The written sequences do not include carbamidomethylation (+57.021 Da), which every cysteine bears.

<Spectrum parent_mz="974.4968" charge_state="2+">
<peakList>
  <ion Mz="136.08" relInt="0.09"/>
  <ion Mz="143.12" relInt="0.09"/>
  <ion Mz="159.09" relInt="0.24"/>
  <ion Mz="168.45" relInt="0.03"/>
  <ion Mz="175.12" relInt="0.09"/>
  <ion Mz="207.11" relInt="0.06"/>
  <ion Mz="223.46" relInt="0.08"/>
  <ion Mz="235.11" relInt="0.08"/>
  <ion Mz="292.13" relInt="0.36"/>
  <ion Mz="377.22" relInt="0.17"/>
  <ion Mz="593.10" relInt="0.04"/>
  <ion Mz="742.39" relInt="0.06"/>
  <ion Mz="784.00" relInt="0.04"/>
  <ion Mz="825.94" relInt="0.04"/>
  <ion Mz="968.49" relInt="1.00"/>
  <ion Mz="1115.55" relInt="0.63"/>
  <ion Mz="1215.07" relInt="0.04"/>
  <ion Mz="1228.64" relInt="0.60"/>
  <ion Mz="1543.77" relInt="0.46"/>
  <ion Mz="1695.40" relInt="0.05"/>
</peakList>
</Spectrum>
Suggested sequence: YAGITDVLFPEGYTFVR - 99%
PTMs: none
Elemental formula: C93H134N20O26
Calculated mass: 1946.9778 Da
Precursor mass error: +0.6 ppm
Cleavages seen: 8 of 16
Measured neutral mass: 1946.979 Da
Order taken from the database: Y1-A2, T5-V7, P10-E11, G12-V16
Fragment matches: 136.08: immonium Y, 175.12: y1, 207.11: a2, 235.11: b2, 292.13: b3, 742.39: y6, 968.49: y8, 1115.55: y9, 1228.64: y10, 1543.77: y13

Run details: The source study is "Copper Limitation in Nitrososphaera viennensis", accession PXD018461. The sample originates from Nitrososphaera viennensis EN76. Sample conditions: strain: EN76; material: cells; treatment: copper limitation (TETA chelator); time: 13 days; extract: TRIzol protein extract. Digested with trypsin. Instrument for these spectra: Q Exactive Plus. Fragment peaks have been charge-reduced to 1+ wherever their charge could be determined.